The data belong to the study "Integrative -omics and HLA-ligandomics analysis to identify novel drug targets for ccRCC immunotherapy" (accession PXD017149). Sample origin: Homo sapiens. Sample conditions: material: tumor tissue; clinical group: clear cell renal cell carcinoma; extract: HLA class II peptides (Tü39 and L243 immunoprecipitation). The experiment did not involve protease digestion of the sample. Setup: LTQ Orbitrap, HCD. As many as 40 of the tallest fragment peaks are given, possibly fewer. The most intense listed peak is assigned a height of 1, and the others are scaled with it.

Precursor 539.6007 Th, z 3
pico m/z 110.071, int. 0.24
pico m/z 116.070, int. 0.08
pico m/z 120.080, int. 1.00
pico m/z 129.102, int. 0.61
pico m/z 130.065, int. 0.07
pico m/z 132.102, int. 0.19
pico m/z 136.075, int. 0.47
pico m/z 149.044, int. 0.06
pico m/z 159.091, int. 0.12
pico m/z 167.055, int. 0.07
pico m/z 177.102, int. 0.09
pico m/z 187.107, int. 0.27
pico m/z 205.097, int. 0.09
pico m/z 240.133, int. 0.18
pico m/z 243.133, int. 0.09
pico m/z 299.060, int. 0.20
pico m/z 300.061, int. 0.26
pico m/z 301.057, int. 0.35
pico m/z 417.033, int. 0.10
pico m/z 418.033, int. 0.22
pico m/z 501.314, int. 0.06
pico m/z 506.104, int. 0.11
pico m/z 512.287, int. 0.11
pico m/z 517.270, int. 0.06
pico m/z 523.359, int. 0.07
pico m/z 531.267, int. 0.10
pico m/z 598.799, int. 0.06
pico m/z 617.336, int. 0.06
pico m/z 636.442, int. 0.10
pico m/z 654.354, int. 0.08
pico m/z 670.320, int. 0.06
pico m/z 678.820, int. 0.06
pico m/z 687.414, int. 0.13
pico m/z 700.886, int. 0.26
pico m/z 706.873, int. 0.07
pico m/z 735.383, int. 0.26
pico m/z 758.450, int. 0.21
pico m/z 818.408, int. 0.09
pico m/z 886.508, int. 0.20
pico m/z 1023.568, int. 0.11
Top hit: EKIWHHTFYNEL (low)
Precursor neutral mass: 1615.780 Da
Labelled peaks:
110.071,imm(H)
120.080,imm(F)
132.102,y1
136.075,imm(Y)
159.091,imm(W)
240.133,b2-18
243.133,y2-18
531.267,b8-18^2
670.320,b10-17^2
678.820,b10^2
735.383,y11-18^2